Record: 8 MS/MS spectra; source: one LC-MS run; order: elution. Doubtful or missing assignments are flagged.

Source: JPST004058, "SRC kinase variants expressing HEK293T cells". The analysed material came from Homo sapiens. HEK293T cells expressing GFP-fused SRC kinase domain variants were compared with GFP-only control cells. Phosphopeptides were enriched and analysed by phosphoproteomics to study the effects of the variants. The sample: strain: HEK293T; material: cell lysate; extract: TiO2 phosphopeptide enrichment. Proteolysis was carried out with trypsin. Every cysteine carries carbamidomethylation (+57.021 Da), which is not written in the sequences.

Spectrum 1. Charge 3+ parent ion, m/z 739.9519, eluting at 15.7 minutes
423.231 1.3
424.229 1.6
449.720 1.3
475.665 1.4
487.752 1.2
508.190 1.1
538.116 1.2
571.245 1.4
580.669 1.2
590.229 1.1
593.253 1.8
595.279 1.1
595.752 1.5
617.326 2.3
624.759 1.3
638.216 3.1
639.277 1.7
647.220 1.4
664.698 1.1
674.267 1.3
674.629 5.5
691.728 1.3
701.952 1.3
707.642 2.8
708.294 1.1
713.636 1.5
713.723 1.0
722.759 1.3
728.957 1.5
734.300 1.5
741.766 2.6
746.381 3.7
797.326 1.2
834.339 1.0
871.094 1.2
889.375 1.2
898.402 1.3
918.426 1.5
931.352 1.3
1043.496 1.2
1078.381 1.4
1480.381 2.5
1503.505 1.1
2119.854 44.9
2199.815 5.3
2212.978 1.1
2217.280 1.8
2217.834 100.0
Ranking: unidentified
Measured neutral mass: 2216.834 Da

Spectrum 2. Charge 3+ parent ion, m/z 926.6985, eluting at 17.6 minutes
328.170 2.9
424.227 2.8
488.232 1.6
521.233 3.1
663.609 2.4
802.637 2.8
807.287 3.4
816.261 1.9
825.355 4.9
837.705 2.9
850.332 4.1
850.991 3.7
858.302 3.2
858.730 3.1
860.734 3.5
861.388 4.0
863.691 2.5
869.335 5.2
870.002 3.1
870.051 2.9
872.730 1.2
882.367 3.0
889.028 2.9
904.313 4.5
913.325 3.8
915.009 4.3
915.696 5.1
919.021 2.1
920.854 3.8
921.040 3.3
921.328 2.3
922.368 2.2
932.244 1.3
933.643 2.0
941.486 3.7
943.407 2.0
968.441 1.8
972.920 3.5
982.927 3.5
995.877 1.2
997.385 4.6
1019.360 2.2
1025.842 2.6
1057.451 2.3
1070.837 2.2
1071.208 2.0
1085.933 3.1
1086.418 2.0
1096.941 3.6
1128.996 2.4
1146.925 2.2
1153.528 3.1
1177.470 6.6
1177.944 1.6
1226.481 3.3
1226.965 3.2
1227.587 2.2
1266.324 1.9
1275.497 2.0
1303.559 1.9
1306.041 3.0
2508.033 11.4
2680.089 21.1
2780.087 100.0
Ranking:
1) ATGPPS[Phospho]QNSNIGTGRGS[Phospho]EGDCSPEDK: long shot
2) ATGPPSQNS[Phospho]NIGTGRGS[Phospho]EGDCSPEDK: long shot
3) ATGPPSQNSNIGT[Phospho]GRGS[Phospho]EGDCSPEDK: long shot
4) ATGPPSQNSNIGTGRGS[Phospho]EGDCS[Phospho]PEDK: long shot
The peaks do not settle the modification site.
Measured neutral mass: 2777.074 Da
Fragment matches (top candidate):
328.170 2.9 ?
424.227 2.8 b5
488.232 1.6 y4
521.233 3.1 ?
663.609 2.4 ?
802.637 2.8 ?
807.287 3.4 y15-H2O++
816.261 1.9 ?
825.355 4.9 ?
837.705 2.9 ?
850.332 4.1 y7
850.991 3.7 ?
858.302 3.2 ?
858.730 3.1 ?
860.734 3.5 ?
861.388 4.0 ?
863.691 2.5 ?
869.335 5.2 ?
870.002 3.1 ?
870.051 2.9 ?
872.730 1.2 ?
882.367 3.0 ?
889.028 2.9 ?
904.313 4.5 ?
913.325 3.8 ?
915.009 4.3 ?
915.696 5.1 ?
919.021 2.1 ?
920.854 3.8 y17-H2O++
921.040 3.3 parent-NH3+++
921.328 2.3 ?
922.368 2.2 ?
932.244 1.3 ?
933.643 2.0 ?
941.486 3.7 ?
943.407 2.0 ?
968.441 1.8 ?
972.920 3.5 ?
982.927 3.5 ?
995.877 1.2 ?
997.385 4.6 ?
1019.360 2.2 y9-NH3
1025.842 2.6 ?
1057.451 2.3 ?
1070.837 2.2 ?
1071.208 2.0 ?
1085.933 3.1 y20-NH3++
1086.418 2.0 ?
1096.941 3.6 b22-H3PO4++
1128.996 2.4 ?
1146.925 2.2 ?
1153.528 3.1 ?
1177.470 6.6 y22-H3PO4++
1177.944 1.6 y21++
1226.481 3.3 y22++
1226.965 3.2 ?
1227.587 2.2 ?
1266.324 1.9 ?
1275.497 2.0 ?
1303.559 1.9 ?
1306.041 3.0 ?
2508.033 11.4 y24-H3PO4
2680.089 21.1 ?
2780.087 100.0 ?

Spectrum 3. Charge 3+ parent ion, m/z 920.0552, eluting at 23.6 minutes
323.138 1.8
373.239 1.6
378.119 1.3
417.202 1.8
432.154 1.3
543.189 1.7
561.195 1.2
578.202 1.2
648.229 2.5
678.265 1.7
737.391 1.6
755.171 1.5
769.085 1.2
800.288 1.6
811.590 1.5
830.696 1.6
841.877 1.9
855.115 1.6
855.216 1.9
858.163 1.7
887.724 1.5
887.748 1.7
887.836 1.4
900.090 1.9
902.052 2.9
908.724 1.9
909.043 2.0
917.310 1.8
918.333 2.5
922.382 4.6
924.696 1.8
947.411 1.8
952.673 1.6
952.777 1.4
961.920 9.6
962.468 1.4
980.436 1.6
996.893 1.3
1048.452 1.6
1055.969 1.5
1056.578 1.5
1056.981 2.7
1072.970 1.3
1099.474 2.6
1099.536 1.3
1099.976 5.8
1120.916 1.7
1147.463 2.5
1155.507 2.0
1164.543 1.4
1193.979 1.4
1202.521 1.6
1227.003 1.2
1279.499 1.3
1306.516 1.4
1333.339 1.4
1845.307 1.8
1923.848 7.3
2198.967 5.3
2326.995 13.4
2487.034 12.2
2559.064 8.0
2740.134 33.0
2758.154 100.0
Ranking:
1) EAACESSTPSWASDHNY[Phospho]NAVKPEK: very likely
Modified residues: phosphorylation on Y17
Cleavages seen: 6 of 23
Species: Homo sapiens
Measured neutral mass: 2757.144 Da
Fragment matches:
323.138 1.8 ?
373.239 1.6 ?
378.119 1.3 ?
417.202 1.8 ?
432.154 1.3 b4
543.189 1.7 b5-H2O
561.195 1.2 b5
578.202 1.2 ?
648.229 2.5 b6
678.265 1.7 ?
737.391 1.6 ?
755.171 1.5 ?
769.085 1.2 ?
800.288 1.6 ?
811.590 1.5 ?
830.696 1.6 ?
841.877 1.9 ?
855.115 1.6 ?
855.216 1.9 ?
858.163 1.7 ?
887.724 1.5 ?
887.748 1.7 ?
887.836 1.4 ?
900.090 1.9 ?
902.052 2.9 ?
908.724 1.9 ?
909.043 2.0 ?
917.310 1.8 ?
918.333 2.5 ?
922.382 4.6 ?
924.696 1.8 ?
947.411 1.8 ?
952.673 1.6 ?
952.777 1.4 ?
961.920 9.6 y16++
962.468 1.4 ?
980.436 1.6 ?
996.893 1.3 ?
1048.452 1.6 ?
1055.969 1.5 y18++
1056.578 1.5 ?
1056.981 2.7 ?
1072.970 1.3 ?
1099.474 2.6 y19++
1099.536 1.3 ?
1099.976 5.8 y19++ iso1
1120.916 1.7 b20-NH3++
1147.463 2.5 ?
1155.507 2.0 y20-NH3++
1164.543 1.4 ?
1193.979 1.4 ?
1202.521 1.6 ?
1227.003 1.2 ?
1279.499 1.3 ?
1306.516 1.4 b23++
1333.339 1.4 ?
1845.307 1.8 ?
1923.848 7.3 ?
2198.967 5.3 ?
2326.995 13.4 y20
2487.034 12.2 y21
2559.064 8.0 ?
2740.134 33.0 ?
2758.154 100.0 parent

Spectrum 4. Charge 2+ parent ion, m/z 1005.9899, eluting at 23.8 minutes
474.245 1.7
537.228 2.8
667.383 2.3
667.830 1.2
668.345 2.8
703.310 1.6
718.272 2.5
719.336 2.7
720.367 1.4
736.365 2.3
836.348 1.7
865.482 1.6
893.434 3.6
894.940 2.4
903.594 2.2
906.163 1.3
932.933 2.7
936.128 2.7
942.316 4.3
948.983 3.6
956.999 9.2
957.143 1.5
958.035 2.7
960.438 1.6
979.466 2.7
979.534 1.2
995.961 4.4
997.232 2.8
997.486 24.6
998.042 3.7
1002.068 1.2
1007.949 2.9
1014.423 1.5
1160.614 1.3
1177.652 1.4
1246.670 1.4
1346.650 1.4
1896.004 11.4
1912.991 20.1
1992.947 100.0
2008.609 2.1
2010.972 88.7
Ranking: no confident match
Measured neutral mass: 2009.965 Da

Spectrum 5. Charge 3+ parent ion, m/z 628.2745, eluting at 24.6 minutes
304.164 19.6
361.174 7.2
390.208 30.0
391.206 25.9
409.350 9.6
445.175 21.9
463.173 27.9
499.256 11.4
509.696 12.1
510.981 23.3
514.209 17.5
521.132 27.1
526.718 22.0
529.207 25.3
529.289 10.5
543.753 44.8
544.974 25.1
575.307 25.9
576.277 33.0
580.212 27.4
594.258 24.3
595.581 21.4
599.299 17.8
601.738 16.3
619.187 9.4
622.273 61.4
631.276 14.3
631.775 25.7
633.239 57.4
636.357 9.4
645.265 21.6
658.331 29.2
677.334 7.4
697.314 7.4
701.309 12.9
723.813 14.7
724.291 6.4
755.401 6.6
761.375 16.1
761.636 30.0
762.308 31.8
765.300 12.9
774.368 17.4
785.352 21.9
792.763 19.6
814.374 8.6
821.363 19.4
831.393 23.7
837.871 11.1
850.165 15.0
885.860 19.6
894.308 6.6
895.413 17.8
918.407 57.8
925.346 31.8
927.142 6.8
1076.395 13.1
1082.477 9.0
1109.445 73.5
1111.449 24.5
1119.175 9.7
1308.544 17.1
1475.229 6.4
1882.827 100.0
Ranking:
1) LNKPY[Phospho]IY[Phospho]GPTSQGER: very likely
Modified residues: phosphorylation on Y5 and phosphorylation on Y7
Cleavages seen: 6 of 14
Species: Homo sapiens
Measured neutral mass: 1881.802 Da
Fragment matches:
304.164 19.6 y2
361.174 7.2 ?
390.208 30.0 ?
391.206 25.9 ?
409.350 9.6 ?
445.175 21.9 ?
463.173 27.9 ?
499.256 11.4 ?
509.696 12.1 ?
510.981 23.3 ?
514.209 17.5 ?
521.132 27.1 ?
526.718 22.0 b7++
529.207 25.3 y9-NH3++
529.289 10.5 ?
543.753 44.8 ?
544.974 25.1 ?
575.307 25.9 ?
576.277 33.0 y5
580.212 27.4 ?
594.258 24.3 y10++
595.581 21.4 ?
599.299 17.8 ?
601.738 16.3 ?
619.187 9.4 ?
622.273 61.4 parent-H2O+++
631.276 14.3 ?
631.775 25.7 ?
633.239 57.4 ?
636.357 9.4 ?
645.265 21.6 b10-H2O++
658.331 29.2 ?
677.334 7.4 y6
697.314 7.4 ?
701.309 12.9 ?
723.813 14.7 ?
724.291 6.4 ?
755.401 6.6 ?
761.375 16.1 ?
761.636 30.0 ?
762.308 31.8 ?
765.300 12.9 ?
774.368 17.4 y7
785.352 21.9 ?
792.763 19.6 ?
814.374 8.6 y8-NH3
821.363 19.4 ?
831.393 23.7 y8
837.871 11.1 ?
850.165 15.0 ?
885.860 19.6 ?
894.308 6.6 ?
895.413 17.8 ?
918.407 57.8 ?
925.346 31.8 ?
927.142 6.8 ?
1076.395 13.1 ?
1082.477 9.0 ?
1109.445 73.5 b8
1111.449 24.5 ?
1119.175 9.7 ?
1308.544 17.1 ?
1475.229 6.4 ?
1882.827 100.0 parent

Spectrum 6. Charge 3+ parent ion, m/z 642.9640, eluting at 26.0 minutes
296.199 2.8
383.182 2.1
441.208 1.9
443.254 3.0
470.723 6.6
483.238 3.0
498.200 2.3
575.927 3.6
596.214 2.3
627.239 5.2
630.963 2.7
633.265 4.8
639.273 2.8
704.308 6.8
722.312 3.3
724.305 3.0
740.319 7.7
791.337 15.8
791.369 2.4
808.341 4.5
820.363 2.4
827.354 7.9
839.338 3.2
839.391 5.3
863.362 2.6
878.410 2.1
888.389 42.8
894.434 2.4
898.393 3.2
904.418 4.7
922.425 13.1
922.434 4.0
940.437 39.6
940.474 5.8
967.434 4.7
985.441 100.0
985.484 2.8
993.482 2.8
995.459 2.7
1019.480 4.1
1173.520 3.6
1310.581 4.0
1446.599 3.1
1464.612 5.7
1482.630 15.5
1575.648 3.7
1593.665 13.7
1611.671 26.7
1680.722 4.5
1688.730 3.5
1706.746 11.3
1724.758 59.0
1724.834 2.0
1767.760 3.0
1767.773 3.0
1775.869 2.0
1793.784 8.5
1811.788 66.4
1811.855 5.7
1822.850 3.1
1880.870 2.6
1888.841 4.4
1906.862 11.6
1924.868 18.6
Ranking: unassigned
Measured neutral mass: 1925.870 Da

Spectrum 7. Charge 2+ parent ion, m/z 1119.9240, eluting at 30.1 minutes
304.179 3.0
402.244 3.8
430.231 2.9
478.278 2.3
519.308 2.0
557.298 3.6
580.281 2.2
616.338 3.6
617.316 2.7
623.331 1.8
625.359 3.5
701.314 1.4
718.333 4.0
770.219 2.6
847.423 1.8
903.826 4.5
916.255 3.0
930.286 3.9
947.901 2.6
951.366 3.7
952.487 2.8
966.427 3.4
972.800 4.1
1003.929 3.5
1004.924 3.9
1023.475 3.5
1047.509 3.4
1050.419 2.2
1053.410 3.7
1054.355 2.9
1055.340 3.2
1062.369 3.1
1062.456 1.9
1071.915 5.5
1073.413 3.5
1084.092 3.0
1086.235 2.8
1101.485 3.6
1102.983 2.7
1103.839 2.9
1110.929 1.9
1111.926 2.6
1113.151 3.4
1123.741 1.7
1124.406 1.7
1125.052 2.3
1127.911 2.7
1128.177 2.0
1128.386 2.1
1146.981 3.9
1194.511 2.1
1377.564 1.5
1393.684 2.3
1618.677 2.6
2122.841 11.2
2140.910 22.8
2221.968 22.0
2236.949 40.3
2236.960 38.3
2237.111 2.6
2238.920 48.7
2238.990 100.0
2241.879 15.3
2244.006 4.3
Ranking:
1) RFPTDY[Phospho]AS[Phospho]TSEDEFGSNR: long shot
2) RFPTDY[Phospho]ASTS[Phospho]EDEFGSNR: long shot
3) RFPT[Phospho]DY[Phospho]ASTSEDEFGSNR: long shot
4) RFPTDY[Phospho]AST[Phospho]SEDEFGSNR: long shot
The peaks do not settle the modification site.
Measured neutral mass: 2237.833 Da
Fragment matches (top candidate):
304.179 3.0 b2
402.244 3.8 ?
430.231 2.9 ?
478.278 2.3 ?
519.308 2.0 ?
557.298 3.6 ?
580.281 2.2 y5
616.338 3.6 ?
617.316 2.7 b5
623.331 1.8 ?
625.359 3.5 ?
701.314 1.4 ?
718.333 4.0 ?
770.219 2.6 ?
847.423 1.8 ?
903.826 4.5 b14++
916.255 3.0 ?
930.286 3.9 ?
947.901 2.6 ?
951.366 3.7 ?
952.487 2.8 ?
966.427 3.4 ?
972.800 4.1 ?
1003.929 3.5 ?
1004.924 3.9 ?
1023.475 3.5 ?
1047.509 3.4 ?
1050.419 2.2 ?
1053.410 3.7 ?
1054.355 2.9 ?
1055.340 3.2 ?
1062.369 3.1 ?
1062.456 1.9 ?
1071.915 5.5 ?
1073.413 3.5 ?
1084.092 3.0 ?
1086.235 2.8 ?
1101.485 3.6 ?
1102.983 2.7 ?
1103.839 2.9 ?
1110.929 1.9 parent-H2O++
1111.926 2.6 ?
1113.151 3.4 ?
1123.741 1.7 ?
1124.406 1.7 ?
1125.052 2.3 ?
1127.911 2.7 ?
1128.177 2.0 ?
1128.386 2.1 ?
1146.981 3.9 ?
1194.511 2.1 ?
1377.564 1.5 ?
1393.684 2.3 ?
1618.677 2.6 ?
2122.841 11.2 ?
2140.910 22.8 ?
2221.968 22.0 ?
2236.949 40.3 ?
2236.960 38.3 ?
2237.111 2.6 ?
2238.920 48.7 ?
2238.990 100.0 ?
2241.879 15.3 ?
2244.006 4.3 ?

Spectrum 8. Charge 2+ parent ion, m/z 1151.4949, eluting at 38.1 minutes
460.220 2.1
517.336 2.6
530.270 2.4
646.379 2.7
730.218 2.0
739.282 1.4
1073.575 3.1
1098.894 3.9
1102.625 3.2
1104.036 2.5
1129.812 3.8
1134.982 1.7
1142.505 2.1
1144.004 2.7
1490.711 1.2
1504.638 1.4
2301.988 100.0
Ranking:
1) AGGAGFGT[Phospho]DGDDQEAINEAISVK: toss-up
Measured neutral mass: 2300.975 Da
Fragment matches:
460.220 2.1 ?
517.336 2.6 y5
530.270 2.4 ?
646.379 2.7 y6
730.218 2.0 ?
739.282 1.4 ?
1073.575 3.1 y10
1098.894 3.9 ?
1102.625 3.2 ?
1104.036 2.5 ?
1129.812 3.8 ?
1134.982 1.7 ?
1142.505 2.1 parent-H2O++
1144.004 2.7 ?
1490.711 1.2 ?
1504.638 1.4 ?
2301.988 100.0 parent